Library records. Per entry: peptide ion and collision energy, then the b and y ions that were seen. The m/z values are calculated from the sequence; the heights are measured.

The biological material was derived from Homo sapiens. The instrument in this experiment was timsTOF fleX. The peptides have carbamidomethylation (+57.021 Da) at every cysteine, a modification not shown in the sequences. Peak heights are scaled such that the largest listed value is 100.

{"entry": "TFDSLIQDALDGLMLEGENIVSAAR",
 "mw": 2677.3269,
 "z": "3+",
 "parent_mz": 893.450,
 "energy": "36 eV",
 "peaks": [[404.225, 42, "y4"], [503.294, 51, "y5"], [564.266, 72, "b5"], [579.809, 100, "y11 2+"], [616.378, 28, "y6"], [645.330, 56, "y12 2+"], [677.350, 51, "b6"], [730.421, 41, "y7"], [859.463, 47, "y8"], [916.485, 75, "y9"], [920.436, 39, "b8"], [991.473, 9, "b9"], [1001.499, 63, "y19 2+"], [1045.527, 49, "y10"], [1104.557, 19, "b10"], [1158.611, 25, "y11"], [1276.606, 25, "b12"], [1389.690, 30, "b13"]]}

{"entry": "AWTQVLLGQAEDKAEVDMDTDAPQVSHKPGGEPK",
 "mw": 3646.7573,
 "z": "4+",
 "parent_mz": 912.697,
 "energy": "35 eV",
 "peaks": [[258.124, 27, "b2"], [359.171, 100, "b3"], [487.230, 81, "b4"], [584.304, 31, "y6"], [586.298, 48, "b5"], [699.382, 23, "b6"], [756.396, 29, "b14 2+"], [774.394, 43, "y15 2+"], [812.466, 46, "b7"], [820.918, 84, "b15 2+"], [831.908, 25, "y16 2+"], [869.488, 28, "b8"], [870.452, 54, "b16 2+"], [927.965, 43, "b17 2+"], [954.941, 12, "y18 2+"], [997.547, 28, "b9"], [1068.584, 23, "b10"], [1068.997, 80, "y20 2+"], [1104.516, 88, "y21 2+"]]}

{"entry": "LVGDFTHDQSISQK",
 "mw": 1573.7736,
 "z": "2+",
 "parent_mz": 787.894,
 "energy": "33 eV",
 "peaks": [[362.203, 71, "y3"], [385.208, 100, "b4"], [562.320, 94, "y5"], [770.383, 56, "b7"], [805.405, 47, "y7"], [885.410, 14, "b8"], [942.464, 70, "y8"], [1013.469, 43, "b9"], [1043.512, 52, "y9"], [1100.501, 47, "b10"], [1300.617, 22, "b12"], [1362.628, 10, "y12"]]}

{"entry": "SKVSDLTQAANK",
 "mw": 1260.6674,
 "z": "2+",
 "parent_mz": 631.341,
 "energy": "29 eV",
 "peaks": [[315.203, 72, "b3"], [332.193, 95, "y3"], [403.230, 77, "y4"], [517.262, 100, "b5"], [531.289, 92, "y5"], [630.346, 55, "b6"], [632.336, 84, "y6"], [731.393, 31, "b7"], [745.420, 31, "y7"], [860.447, 61, "y8"], [930.489, 36, "b9"], [947.479, 53, "y9"], [1001.526, 94, "b10"], [1046.548, 100, "y10"]]}

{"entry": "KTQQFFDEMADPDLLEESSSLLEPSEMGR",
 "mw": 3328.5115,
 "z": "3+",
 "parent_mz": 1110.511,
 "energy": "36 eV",
 "peaks": [[486.267, 67, "b4"], [676.308, 29, "y6"], [805.351, 99, "y7"], [833.875, 38, "b14 2+"], [890.417, 100, "b15 2+"], [918.435, 52, "y8"], [954.938, 79, "b16 2+"], [994.978, 60, "y18 2+"], [1019.459, 90, "b17 2+"], [1024.473, 52, "b8"], [1031.519, 12, "y9"], [1052.491, 74, "y19 2+"], [1118.551, 54, "y10"], [1155.514, 29, "b9"], [1205.583, 12, "y11"], [1226.551, 54, "b10"], [1263.091, 82, "b22 2+"], [1327.613, 60, "b23 2+"]]}

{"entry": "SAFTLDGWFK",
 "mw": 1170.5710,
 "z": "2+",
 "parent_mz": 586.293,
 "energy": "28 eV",
 "peaks": [[294.181, 79, "y2"], [306.145, 41, "b3"], [407.193, 51, "b4"], [520.277, 81, "b5"], [537.282, 43, "y4"], [652.309, 66, "y5"], [765.393, 100, "y6"], [866.441, 60, "y7"], [878.404, 24, "b8"], [1013.509, 56, "y8"], [1084.546, 54, "y9"]]}